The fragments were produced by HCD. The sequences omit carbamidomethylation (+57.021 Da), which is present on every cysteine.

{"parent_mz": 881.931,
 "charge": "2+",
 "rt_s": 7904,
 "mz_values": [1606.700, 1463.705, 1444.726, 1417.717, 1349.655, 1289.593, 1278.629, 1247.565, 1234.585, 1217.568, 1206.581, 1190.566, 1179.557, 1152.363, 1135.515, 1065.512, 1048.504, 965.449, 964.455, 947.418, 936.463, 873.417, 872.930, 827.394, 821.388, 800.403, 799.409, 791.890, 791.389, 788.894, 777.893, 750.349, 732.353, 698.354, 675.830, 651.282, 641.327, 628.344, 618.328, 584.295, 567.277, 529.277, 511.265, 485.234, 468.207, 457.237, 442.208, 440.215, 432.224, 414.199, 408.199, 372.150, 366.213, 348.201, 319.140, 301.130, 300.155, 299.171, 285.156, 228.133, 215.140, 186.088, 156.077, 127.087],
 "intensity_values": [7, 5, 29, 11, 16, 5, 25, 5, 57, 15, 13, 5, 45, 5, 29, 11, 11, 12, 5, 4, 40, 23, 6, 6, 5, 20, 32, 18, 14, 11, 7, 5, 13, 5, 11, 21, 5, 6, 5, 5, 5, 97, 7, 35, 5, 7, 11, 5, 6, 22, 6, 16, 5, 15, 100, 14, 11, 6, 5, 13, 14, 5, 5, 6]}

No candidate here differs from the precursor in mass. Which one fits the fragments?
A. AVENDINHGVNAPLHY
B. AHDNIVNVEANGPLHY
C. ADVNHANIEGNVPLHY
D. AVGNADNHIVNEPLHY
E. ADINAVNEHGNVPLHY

E - ADINAVNEHGNVPLHY. b and y ions that find a matching peak: 11 for A, 7 for B, 11 for C, 8 for D and 24 for E.

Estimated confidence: confident, 99%
Explained peaks: y2 at 319.140 | y3 at 432.224 | y4 at 529.277 | y5 at 628.344 | y7 at 799.409 | y8 at 936.463 | y9 at 1065.512 | y10 at 1179.557 | y11 at 1278.629 | y12 at 1349.655 | y13 at 1463.705 | y13++ at 732.353 | y14++ at 788.894 | b3 at 300.155 | b4 at 414.199 | b5 at 485.234 | b6 at 584.295 | b7 at 698.354 | b8 at 827.394 | b9 at 964.455 | b11 at 1135.515 | b12 at 1234.585 | b14 at 1444.726 | b15++ at 791.389 | y2-H2O at 301.130 | y4-H2O at 511.265 | b5-NH3 at 468.207 | b6-NH3 at 567.277 | b9-NH3 at 947.418 | b12-NH3 at 1217.568 | a5 at 457.237 | a12 at 1206.581 | p-H2O++ at 872.930 | p-NH3++ at 873.417 | internal-NA at 186.088 | internal-IN at 228.133 | internal-NAV at 285.156 | internal-INA at 299.171 | internal-PLH at 348.201 | internal-HGNV at 408.199 | b15++ isotope at 791.890